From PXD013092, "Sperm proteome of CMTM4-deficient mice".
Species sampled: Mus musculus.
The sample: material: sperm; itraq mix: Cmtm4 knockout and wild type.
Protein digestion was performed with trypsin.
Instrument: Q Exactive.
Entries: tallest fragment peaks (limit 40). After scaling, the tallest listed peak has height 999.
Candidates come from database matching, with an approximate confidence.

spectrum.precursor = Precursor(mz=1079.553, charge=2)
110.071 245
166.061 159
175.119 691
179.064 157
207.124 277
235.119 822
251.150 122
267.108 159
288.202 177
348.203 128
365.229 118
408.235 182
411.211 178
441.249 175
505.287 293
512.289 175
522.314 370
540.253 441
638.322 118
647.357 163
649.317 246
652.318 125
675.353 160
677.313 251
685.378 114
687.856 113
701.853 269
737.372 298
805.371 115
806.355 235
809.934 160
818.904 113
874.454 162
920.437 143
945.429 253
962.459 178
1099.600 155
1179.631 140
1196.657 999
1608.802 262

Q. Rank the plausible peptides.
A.
1. [+144.1021]-HEEHERPPFVAYPHLR, confident

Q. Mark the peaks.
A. 110.07 (imm. H), 175.12 (y1), 207.12 (internal-PH-CO), 235.12 (internal-PH), 251.15 (internal-HL), 267.11 (internal-EH), 288.20 (y2), 348.20 (internal-PHL), 408.24 (y3-NH3), 411.21 (b2), 441.25 (internal-PPFV), 505.29 (y4-NH3), 512.29 (internal-PPFVA), 522.31 (y4), 540.25 (b3), 649.32 (a4), 652.32 (b9^2), 675.35 (internal-PPFVAY), 677.31 (b4), 685.38 (y5), 701.85 (b10^2), 737.37 (b11^2), 806.36 (b5), 809.93 (y13^2), 818.90 (b12^2), 874.45 (y14^2), 945.43 (b6-NH3), 962.46 (b6), 1099.60 (y9), 1179.63 (y10-NH3), 1196.66 (y10)

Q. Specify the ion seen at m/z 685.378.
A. Ion y5 is the peak at m/z 685.378: the last 5 residues (YPHLR), charge 1+.

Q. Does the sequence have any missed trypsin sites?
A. None were missed.

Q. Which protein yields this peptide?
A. Cytochrome c oxidase subunit 6A1, mitochondrial (Cox6a1, P43024), residues 65 to 80.

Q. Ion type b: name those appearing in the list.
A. b2, b3, b4, b5, b6, b9, b10, b11 and b12.